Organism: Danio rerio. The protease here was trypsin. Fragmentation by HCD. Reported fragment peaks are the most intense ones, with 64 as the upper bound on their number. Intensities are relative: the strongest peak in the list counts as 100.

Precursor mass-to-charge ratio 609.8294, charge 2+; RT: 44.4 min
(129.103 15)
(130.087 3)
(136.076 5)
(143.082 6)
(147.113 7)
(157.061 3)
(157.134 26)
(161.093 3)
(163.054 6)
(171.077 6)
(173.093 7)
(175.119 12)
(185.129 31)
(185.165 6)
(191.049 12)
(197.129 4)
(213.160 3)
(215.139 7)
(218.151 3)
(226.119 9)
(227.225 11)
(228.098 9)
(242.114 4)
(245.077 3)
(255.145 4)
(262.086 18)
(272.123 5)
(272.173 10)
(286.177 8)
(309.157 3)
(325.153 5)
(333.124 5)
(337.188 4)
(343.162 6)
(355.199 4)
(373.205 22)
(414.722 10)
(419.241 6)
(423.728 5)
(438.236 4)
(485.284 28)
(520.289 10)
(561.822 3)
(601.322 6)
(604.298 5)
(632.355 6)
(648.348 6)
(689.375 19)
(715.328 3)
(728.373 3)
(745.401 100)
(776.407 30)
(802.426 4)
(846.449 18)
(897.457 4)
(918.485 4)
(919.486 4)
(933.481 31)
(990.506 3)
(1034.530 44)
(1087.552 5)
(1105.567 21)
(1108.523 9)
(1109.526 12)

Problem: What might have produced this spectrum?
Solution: {"IATSTPQTFPR": 0.99}

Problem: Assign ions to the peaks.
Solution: 175.119 [y1+], 272.173 [y2+], 419.241 [y3+], 520.289 [y4+], 648.348 [y5+], 745.401 [y6+], 846.449 [y7+], 423.728 [y7++], 933.481 [y8+], 1034.530 [y9+], 1105.567 [y10+], 185.129 [b2+], 286.177 [b3+], 255.145 [y2-NH3+], 728.373 [y6-NH3+], 414.722 [y7-H2O++], 1087.552 [y10-H2O+], 355.199 [b4-H2O+], 157.134 [a2+], 601.322 [p-NH3++], 173.093 [internal AT], 226.119 [internal PQ]

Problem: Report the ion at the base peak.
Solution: The peak at m/z 745.401 is assigned to y6+, which represents the last 6 residues (PQTFPR), charge 1+.

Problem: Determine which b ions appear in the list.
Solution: b2 and b3.